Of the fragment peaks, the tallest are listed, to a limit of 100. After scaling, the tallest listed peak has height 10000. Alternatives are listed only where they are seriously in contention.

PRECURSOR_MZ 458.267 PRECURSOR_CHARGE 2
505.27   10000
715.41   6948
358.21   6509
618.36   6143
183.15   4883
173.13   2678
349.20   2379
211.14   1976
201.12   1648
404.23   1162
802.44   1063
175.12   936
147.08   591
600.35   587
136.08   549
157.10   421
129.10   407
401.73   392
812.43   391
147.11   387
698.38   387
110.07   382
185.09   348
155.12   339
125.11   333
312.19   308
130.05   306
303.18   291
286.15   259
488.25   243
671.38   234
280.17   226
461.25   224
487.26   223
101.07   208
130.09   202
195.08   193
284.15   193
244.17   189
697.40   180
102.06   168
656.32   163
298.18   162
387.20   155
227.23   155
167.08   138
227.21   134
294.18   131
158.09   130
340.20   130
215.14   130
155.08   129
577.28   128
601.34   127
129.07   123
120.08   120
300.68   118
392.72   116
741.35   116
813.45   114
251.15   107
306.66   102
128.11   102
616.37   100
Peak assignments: imm(Q) at 101.07; internal SP-CO at 157.10; y1-NH3 at 158.09; internal SP-H2O at 167.08; a2 at 173.13; y1 at 175.12; internal PL-CO at 183.15; internal SP at 185.09; b2 at 201.12; internal PL at 211.14; internal LT at 215.14; b3-H2O at 280.17; y2-NH3 at 286.15; internal PLT-H2O at 294.18; b3 at 298.18; y5-H2O(2+) at 300.68; y2 at 303.18; internal PLT at 312.19; y6-H2O(2+) at 349.20; y6(2+) at 358.21; y3-NH3 at 387.20; y7-H2O(2+) at 392.72; y7(2+) at 401.73; y3 at 404.23; y4-H2O at 487.26; y4-NH3 at 488.25; y4 at 505.27; y5-H2O at 600.35; y5 at 618.36; y6-H2O at 697.40; y6-NH3 at 698.38; y6 at 715.41; y7 at 802.44
Candidate: LSPLTTQR
Confidence: confident
Formula: C39H70N12O13
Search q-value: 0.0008
From protein: Si:dkey-87o1.2 (si:dkey-87o1.2, F8W378)
Protein positions: 89-96
Order taken from the database: none

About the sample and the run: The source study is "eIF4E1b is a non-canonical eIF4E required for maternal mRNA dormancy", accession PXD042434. Sample species: Danio rerio. Digested with trypsin. The fragments were produced by HCD.